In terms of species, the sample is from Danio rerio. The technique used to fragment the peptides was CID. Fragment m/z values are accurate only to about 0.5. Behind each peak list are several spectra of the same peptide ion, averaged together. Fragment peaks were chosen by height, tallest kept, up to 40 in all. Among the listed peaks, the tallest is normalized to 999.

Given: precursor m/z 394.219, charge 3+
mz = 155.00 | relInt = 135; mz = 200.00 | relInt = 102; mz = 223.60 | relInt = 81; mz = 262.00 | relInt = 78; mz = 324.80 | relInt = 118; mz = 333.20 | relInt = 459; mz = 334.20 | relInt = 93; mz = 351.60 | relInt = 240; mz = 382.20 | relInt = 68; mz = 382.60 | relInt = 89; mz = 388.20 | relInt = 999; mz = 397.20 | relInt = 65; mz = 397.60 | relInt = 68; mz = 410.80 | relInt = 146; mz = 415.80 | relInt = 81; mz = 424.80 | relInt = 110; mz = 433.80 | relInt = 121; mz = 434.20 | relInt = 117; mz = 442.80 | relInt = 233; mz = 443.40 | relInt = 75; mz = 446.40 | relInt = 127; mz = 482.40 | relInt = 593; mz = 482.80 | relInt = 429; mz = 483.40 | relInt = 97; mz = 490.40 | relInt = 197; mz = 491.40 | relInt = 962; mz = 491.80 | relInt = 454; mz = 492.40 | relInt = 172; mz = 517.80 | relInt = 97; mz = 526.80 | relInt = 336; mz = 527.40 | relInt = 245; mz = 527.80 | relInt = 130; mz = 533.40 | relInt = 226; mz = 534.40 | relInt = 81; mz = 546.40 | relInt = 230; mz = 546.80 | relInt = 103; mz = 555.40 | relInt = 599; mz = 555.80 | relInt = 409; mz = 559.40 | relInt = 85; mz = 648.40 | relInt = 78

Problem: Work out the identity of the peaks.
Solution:
200.00 → b3
223.60 → y4++
262.00 → y2
324.80 → b7++
333.20 → y3
388.20 → precursor-H2O+++
415.80 → b9-H2O++
424.80 → b9++
434.20 → b5
442.80 → y8++
446.40 → y4
491.40 → y9++
526.80 → y10++
533.40 → y5
534.40 → y5 13C
555.40 → y11++
648.40 → b7

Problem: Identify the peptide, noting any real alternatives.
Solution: AGAPHTLSLASR (99%)

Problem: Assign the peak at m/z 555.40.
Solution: The peak at m/z 555.40 is the ion y11++, which here means the last 11 residues (GAPHTLSLASR), charge 2+.

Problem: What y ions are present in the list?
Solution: y2, y3, y4, y5, y8, y9, y10 and y11.

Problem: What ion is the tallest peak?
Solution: m/z 388.20 is precursor-H2O+++: the whole peptide after loss of water.